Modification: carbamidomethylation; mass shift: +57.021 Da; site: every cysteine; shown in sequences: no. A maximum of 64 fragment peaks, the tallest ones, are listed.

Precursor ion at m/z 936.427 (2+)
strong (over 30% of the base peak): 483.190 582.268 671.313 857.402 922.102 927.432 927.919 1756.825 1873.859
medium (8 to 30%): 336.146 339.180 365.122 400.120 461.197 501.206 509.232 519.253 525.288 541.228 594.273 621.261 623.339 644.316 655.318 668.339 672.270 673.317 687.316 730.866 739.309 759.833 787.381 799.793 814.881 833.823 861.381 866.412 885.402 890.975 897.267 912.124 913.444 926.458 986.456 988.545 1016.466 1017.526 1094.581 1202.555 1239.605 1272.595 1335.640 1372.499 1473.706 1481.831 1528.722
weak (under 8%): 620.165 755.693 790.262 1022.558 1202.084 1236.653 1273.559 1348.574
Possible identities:
  N(deam)HFTVAQSEAFDSVYR (confidence 65%)
Neutral mass: 1870.839 Da
Peak assignments:
ion	m/z
b4-18	483.190
b4	501.206
b5-18	582.268
b6	671.313
y7	857.402
precursor-18^2	927.432
precursor-17^2	927.919
y8	986.456
y11	1272.595
b12	1348.574
y15	1756.825

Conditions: The biological material was derived from Mus musculus. Sample details: material: sperm from caudal epididymis; time: 8 weeks old; multiplexed genotypes: Tmem232 knockout and wild type. Enzymatic digestion was performed using trypsin. Spectrometer: timsTOF Pro. Peaks come from MaxQuant's processed lists, in which most multiply charged fragments are given as 1+.